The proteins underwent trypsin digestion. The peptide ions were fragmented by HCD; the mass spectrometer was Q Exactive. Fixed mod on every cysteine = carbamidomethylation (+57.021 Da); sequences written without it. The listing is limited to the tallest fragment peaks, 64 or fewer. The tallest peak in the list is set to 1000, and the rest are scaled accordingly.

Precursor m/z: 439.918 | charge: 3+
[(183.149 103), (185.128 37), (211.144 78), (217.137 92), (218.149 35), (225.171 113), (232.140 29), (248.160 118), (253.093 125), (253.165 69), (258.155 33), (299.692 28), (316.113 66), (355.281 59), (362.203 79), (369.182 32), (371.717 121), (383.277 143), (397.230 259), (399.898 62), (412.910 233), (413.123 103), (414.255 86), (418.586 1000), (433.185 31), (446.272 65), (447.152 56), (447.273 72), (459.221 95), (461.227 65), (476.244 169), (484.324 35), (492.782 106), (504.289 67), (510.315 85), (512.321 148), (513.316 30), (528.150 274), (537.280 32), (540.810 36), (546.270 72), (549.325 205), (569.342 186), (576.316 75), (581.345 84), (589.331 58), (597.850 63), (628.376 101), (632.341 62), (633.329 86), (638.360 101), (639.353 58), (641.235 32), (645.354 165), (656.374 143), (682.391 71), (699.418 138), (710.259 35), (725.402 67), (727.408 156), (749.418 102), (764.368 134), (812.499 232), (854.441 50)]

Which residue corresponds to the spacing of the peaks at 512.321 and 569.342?
The gap is 57.021, which matches glycine (G), residue mass 57.021.

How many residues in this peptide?
The peptide has 11 residues.

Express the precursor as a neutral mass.
1316.732 Da [(m/z − 1.00728) × 3].

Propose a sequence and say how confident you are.
RLLEGSAIM(ox)RR
Est. probability: 0.98

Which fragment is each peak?
749.418	y_6+
383.277	b_3+
512.321	b_4+
569.342	b_5+
656.374	b_6+
727.408	b_7+
414.255	y_3-CH4SO+
461.227	y_3-NH3+
645.354	y_5-NH3+
253.165	b_2-NH3+
638.360	b_6-H2O+
639.353	b_6-NH3+
355.281	a_3+
484.324	a_4+
628.376	a_6+
699.418	a_7+
418.586	p-CH4SO+++